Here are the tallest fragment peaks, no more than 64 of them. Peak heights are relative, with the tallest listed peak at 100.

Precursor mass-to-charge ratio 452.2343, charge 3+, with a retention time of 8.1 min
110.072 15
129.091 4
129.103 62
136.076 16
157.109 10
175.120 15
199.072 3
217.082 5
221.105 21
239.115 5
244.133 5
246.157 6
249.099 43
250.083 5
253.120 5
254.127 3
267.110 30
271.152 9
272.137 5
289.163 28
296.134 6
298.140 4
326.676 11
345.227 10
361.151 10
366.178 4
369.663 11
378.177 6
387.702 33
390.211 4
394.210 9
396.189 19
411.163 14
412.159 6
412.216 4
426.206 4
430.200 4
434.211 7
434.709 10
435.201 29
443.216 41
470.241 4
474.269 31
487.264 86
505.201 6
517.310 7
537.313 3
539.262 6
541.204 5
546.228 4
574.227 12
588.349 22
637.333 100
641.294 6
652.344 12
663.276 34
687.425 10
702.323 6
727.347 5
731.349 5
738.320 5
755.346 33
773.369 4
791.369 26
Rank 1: GTRDPNNIPTNR 0.99
Molecular formula: C54H91N21O20; Bond coverage: 5 of 11; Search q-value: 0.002; From protein: Fe-S oxidoreductase (SAMN02745219_00879, A0A1M6DAP5); Neutral mass: 1353.681 Da; Termini: one end was not made by the enzyme; Stretches of unproven order: G1-N7
Assignments:
110.072 15 ?
129.091 4 ?
129.103 62 ?
136.076 16 ?
157.109 10 y1-18
175.120 15 y1
199.072 3 ?
217.082 5 ?
221.105 21 ?
239.115 5 ?
244.133 5 y4^2
246.157 6 ?
249.099 43 ?
250.083 5 ?
253.120 5 ?
254.127 3 ?
267.110 30 ?
271.152 9 y2-18
272.137 5 y2-17
289.163 28 y2
296.134 6 ?
298.140 4 ?
326.676 11 ?
345.227 10 ?
361.151 10 ?
366.178 4 ?
369.663 11 b7-17^2
378.177 6 b7^2
387.702 33 ?
390.211 4 y3
394.210 9 ?
396.189 19 ?
411.163 14 ?
412.159 6 ?
412.216 4 ?
426.206 4 b8-17^2
430.200 4 ?
434.211 7 ?
434.709 10 ?
435.201 29 ?
443.216 41 ?
470.241 4 y4-17
474.269 31 ?
487.264 86 y4
505.201 6 ?
517.310 7 ?
537.313 3 ?
539.262 6 ?
541.204 5 ?
546.228 4 ?
574.227 12 ?
588.349 22 ?
637.333 100 internal-PNNIPT
641.294 6 ?
652.344 12 ?
663.276 34 ?
687.425 10 ?
702.323 6 ?
727.347 5 a7
731.349 5 ?
738.320 5 b7-17
755.346 33 b7
773.369 4 ?
791.369 26 ?

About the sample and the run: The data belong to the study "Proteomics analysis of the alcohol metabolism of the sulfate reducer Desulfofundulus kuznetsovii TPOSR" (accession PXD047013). Organism(s): Desulfofundulus sp. TPOSR. Sample details: strain: TPOSR (DSM 110707); genome: GCF_011393055.1; material: cells; time: mid-exponential phase. Proteins were subjected to digestion with trypsin. MS/MS on Orbitrap Exploris 480, fragmentation by HCD.